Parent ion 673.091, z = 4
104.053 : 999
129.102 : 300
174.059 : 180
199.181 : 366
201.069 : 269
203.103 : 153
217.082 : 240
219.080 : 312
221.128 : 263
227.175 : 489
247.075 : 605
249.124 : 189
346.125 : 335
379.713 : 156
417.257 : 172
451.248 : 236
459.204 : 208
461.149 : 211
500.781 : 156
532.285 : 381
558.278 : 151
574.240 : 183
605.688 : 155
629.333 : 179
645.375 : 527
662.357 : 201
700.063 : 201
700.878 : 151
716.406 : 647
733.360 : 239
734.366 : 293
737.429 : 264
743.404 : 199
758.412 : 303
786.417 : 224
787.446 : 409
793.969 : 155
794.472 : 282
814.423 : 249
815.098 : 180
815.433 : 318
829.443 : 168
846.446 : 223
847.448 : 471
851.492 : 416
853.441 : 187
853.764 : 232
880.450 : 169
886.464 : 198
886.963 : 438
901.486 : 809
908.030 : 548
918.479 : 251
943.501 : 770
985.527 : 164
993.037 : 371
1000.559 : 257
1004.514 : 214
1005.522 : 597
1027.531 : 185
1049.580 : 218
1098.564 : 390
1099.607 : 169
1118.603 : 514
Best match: MDSEELVIDEKATEVVNAAIDNKR
Conf.: almost certain, 99%
Formula: C112H189N31O43S
Explained intensity: 50%
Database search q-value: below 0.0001
Source protein: S-adenosylmethionine:tRNA ribosyltransferase-isomerase (queA, F0RDQ5)
Protein positions: 232-255
Assigned peaks: 104.053 [imm. M], 217.082 [internal-SE], 219.080 [a2], 247.075 [b2], 346.125 [internal-SEE], 417.257 [y3], 451.248 [y8^2], 461.149 [internal-DSEE], 500.781 [y9^2], 532.285 [y4], 629.333 [y17^3], 645.375 [y5], 662.357 [y18^3], 700.063 [y19^3], 700.878 [y13^2], 716.406 [y6], 787.446 [y7], 815.098 [y22^3], 815.433 [y22^3 isotope], 829.443 [y15^2], 853.441 [y23^3], 886.963 [y16^2], 901.486 [y8], 943.501 [y17^2], 993.037 [y18^2], 1000.559 [y9], 1049.580 [y19^2], 1099.607 [y10]

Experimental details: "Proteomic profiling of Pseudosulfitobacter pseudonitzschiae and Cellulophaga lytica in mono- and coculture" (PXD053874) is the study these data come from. Species in the dataset: Cellulophaga lytica and Pseudosulfitobacter pseudonitzschiae. Sample details: material: cells from agar colonies; medium: RMAR agar (1.2% agar). Proteins were cut into peptides with trypsin. Acquired on Orbitrap Exploris 480 with HCD.